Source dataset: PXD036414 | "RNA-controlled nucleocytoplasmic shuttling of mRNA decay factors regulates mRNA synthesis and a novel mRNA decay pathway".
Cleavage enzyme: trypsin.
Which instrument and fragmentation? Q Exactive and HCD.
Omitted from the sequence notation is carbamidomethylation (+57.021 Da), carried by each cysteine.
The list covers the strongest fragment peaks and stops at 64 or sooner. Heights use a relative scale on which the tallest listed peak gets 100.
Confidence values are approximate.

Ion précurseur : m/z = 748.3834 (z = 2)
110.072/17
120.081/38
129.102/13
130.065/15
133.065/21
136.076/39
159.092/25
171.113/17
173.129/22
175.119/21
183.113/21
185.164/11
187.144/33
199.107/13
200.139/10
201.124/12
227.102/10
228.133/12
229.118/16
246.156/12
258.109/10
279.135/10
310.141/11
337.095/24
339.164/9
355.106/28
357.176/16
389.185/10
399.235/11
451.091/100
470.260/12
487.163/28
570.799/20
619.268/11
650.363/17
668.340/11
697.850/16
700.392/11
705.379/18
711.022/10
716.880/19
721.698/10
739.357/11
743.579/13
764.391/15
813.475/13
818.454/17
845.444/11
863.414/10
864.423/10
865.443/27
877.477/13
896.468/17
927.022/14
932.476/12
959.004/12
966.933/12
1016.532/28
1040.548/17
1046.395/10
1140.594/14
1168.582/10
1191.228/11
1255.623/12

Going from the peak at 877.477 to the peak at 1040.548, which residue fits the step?
The separation is 163.071, consistent with tyrosine (Y) at residue mass 163.063.

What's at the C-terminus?
The residue is arginine (R).

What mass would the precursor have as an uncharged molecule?
It comes to 1494.752 Da, via (m/z − 1.00728) × 2.

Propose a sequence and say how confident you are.
  TPEQYIM[+15.9949]DTLLR 90%

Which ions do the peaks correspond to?
  136.076 immonium Y
  171.113 a2+
  175.119 y1+
  199.107 b2+
  310.141 b3-H2O+
  619.268 b5+
  697.850 y11++
  700.392 y6-CH4SO+
  739.357 precursor-H2O++
  764.391 y6+
  813.475 y7-CH4SO+
  877.477 y7+
  1040.548 y8+
  1168.582 y9+

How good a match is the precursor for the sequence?
Referenced to the computed m/z of 748.3767, the error is +9.0 ppm.

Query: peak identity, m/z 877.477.
m/z 877.477 represents y7+, namely the last 7 residues (IMDTLLR), charge 1+.

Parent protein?
U3 small nucleolar RNA-associated protein 12 (DIP2, Q12220), residues 800 to 811.